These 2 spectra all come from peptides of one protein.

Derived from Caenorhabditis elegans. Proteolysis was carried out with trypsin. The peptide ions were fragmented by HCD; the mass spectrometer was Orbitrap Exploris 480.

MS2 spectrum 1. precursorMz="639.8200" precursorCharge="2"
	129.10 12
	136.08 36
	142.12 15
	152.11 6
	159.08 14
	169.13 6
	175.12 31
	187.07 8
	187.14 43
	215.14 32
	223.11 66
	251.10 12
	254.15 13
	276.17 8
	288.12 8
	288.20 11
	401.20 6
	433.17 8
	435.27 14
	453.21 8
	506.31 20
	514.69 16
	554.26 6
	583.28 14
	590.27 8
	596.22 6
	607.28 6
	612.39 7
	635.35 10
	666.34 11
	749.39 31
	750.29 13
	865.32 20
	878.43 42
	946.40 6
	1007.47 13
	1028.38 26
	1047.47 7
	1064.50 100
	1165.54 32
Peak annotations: 159.08 (internal TG); 175.12 (y1); 187.07 (internal GE); 187.14 (a2); 215.14 (b2); 254.15 (b3-18); 288.12 (internal TGE); 288.20 (y2); 401.20 (b4); 435.27 (y3); 506.31 (y4); 583.28 (y10^2); 635.35 (y5); 749.39 (y6); 878.43 (y7); 1007.47 (y8); 1047.47 (y9-17); 1064.50 (y9); 1165.54 (y10)
Best hit: LTGEENEAFLR
Certainty: 99%

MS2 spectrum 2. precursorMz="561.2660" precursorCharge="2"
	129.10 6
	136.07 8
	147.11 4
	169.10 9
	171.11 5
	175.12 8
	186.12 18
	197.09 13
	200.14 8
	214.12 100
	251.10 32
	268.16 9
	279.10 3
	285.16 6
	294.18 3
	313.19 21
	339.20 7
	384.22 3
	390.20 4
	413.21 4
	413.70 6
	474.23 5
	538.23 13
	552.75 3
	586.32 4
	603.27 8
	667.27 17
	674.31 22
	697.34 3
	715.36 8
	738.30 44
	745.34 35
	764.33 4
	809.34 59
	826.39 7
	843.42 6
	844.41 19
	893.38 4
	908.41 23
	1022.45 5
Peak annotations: 171.11 (internal VA); 175.12 (y1); 186.12 (a2); 197.09 (b2-17); 214.12 (b2); 285.16 (internal NVA); 313.19 (b3); 384.22 (b4); 474.23 (y4-64); 538.23 (y4); 552.75 (parent-17^2); 603.27 (y5-64); 667.27 (y5); 674.31 (y6-64); 738.30 (y6); 745.34 (y7-64); 809.34 (y7); 844.41 (y8-64); 908.41 (y8); 1022.45 (y9)
Best hit: VNVAAESM[+15.9949]ER
Certainty: 99%

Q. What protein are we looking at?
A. RSD-2 domain-containing protein (rsd-2, Q9XUE3).

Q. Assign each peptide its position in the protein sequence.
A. VNVAAESMER (303-312), LTGEENEAFLR (344-354).

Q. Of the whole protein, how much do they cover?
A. Covered residues: 21/1319 (2%).